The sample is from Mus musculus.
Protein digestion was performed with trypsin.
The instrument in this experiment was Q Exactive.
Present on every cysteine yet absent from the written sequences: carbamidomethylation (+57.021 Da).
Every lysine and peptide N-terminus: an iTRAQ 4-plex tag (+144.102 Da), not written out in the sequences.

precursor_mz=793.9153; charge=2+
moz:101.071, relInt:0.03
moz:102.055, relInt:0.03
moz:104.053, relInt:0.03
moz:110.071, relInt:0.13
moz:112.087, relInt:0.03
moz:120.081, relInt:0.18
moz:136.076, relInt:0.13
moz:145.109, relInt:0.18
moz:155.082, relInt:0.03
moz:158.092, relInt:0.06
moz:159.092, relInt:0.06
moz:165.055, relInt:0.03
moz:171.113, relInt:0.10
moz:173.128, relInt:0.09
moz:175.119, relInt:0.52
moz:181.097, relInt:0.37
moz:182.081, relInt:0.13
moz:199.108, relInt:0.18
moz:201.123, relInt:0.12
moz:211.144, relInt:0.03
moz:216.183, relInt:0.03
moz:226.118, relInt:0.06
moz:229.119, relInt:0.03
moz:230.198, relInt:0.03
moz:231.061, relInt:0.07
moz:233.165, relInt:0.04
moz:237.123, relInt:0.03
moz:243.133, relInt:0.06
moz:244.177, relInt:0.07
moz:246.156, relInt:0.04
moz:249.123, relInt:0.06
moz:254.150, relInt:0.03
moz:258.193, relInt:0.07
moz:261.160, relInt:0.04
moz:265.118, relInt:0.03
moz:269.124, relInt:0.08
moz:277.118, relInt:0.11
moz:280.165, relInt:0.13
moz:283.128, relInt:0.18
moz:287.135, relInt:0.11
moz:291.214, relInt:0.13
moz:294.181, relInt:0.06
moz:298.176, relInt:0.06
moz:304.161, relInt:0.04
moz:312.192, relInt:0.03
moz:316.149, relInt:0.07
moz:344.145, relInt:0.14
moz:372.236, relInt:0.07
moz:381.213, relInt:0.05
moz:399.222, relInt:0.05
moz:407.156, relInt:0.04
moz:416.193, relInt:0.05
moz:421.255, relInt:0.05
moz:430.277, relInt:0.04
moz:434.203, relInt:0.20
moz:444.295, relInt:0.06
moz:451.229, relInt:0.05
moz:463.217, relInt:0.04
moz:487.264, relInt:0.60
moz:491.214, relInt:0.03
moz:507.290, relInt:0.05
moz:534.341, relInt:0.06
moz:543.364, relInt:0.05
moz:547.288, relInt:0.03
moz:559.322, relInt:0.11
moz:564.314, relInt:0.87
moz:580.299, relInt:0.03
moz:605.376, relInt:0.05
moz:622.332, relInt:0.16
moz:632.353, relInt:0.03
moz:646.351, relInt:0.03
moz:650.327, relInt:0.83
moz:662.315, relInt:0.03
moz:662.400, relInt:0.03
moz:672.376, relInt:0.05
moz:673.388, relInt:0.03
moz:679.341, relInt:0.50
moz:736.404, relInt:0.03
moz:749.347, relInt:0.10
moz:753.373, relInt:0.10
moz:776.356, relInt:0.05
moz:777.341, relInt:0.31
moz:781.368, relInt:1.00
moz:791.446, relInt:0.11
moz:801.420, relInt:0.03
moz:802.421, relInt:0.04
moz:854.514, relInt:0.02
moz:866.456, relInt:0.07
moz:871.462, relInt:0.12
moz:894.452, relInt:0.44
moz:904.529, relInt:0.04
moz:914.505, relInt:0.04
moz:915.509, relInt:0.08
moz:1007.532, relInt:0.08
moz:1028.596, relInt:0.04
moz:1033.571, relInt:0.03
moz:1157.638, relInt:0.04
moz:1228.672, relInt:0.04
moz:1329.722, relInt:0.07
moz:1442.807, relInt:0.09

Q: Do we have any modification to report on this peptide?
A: No modifications to list.

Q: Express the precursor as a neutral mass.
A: 1585.816 Da, from (m/z − 1.00728) × 2.

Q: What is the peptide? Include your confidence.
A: VQDYMILPTVTY
Confidence: 99%

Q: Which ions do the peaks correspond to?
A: Q immonium (101.071) | M immonium (104.053) | Y immonium (136.076) | whole tag (145.109) | y1+ (182.081) | a1+ (216.183) | b1+ (244.177) | y2-H2O+ (265.118) | internal PTV-H2O (280.165) | y2+ (283.128) | internal LPT-H2O (294.181) | internal PTV (298.176) | internal LPT (312.192) | b2+ (372.236) | internal PTVT (399.222) | internal QDY (407.156) | b3+ (487.264) | y5+ (580.299) | a4+ (622.332) | b4+ (650.327) | a5+ (753.373) | b5+ (781.368) | a6+ (866.456) | b6+ (894.452) | b7+ (1007.532)

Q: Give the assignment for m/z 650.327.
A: The annotation at m/z 650.327 is b4+, which stands for the first 4 residues (VQDY), charge 1+.

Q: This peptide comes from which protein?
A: Beta-defensin 20 (Defb20, Q30KP3), residues 80 to 91.

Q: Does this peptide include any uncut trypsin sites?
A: No missed sites.

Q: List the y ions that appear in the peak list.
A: y1, y2 and y5.